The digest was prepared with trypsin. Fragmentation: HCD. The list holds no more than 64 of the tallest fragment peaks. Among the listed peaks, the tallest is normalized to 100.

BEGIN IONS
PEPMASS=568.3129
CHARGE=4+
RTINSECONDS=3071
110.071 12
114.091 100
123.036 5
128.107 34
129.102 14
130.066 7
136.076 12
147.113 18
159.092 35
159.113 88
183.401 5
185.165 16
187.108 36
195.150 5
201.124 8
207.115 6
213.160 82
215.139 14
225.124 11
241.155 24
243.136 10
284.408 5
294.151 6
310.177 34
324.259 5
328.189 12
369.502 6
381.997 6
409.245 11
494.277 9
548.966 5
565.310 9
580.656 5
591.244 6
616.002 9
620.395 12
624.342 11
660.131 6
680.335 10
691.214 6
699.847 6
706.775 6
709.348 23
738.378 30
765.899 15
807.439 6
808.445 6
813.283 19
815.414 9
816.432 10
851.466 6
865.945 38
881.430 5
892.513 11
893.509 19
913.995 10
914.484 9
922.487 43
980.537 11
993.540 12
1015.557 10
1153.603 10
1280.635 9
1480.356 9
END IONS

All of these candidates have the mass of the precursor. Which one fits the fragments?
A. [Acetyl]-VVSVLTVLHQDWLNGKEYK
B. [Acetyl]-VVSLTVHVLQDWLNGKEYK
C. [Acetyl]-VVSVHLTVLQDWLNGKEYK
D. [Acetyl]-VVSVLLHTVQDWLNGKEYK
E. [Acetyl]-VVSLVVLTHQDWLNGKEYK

Final answer: A, [Acetyl]-VVSVLTVLHQDWLNGKEYK.

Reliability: confident, 99%
Matched peaks:
a1 114.091
int(VS-CO) 159.113
a2 213.160
y15 2+ 922.487
y14 2+ 865.945
int(VS) 187.108
Imm-W 159.092
y2 310.177
y6 738.378
b2 241.155
y11 2+ 709.348
y1 147.113
y12 2+ 765.899
y1-H2O 129.102
int(LT) 215.139
Imm-Y 136.076
b3 328.189
Imm-H 110.071
y5 624.342
b4-H2O 409.245
y17 2+ 1015.557
y13 2+ 815.414
y10 1280.635
int(TV) 201.124
y7 851.466